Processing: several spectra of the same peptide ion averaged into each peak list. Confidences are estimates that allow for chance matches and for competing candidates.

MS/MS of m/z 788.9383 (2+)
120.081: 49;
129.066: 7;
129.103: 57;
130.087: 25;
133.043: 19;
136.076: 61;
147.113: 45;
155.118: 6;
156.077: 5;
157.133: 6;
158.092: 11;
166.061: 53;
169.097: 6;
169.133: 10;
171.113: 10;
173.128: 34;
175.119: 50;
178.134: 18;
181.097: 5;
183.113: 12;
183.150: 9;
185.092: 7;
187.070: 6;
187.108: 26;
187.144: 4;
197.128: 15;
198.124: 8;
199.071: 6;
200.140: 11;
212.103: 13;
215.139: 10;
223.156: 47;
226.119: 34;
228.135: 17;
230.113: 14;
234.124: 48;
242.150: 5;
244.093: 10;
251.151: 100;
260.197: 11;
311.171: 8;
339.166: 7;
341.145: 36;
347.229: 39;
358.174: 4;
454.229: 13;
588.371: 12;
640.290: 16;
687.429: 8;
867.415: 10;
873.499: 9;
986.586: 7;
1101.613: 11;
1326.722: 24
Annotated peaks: 147.113 (y1 +K); 260.197 (y2 +L); 347.229 (y3 +S); 588.371 (y5 +QI); 873.499 (y8 +GEV); 986.586 (y9 +L); 1101.613 (y10 +D); 1326.722 (y12 +PQ); 251.151 (b2 +LH); 129.103 (y1-H2O); 130.087 (y1-NH3); 223.156 (a2); 341.145 (int(PQD)); 454.229 (int(PQDL)); 640.290 (int(PQDLGE))
Peptide call: LHPQDLGEVQISLK
Certainty: confident, 99%
Mods: none
Molecular formula: C70H117N19O22
Taxon: Escherichia coli

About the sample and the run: organism=Escherichia coli. Fragmented using HCD.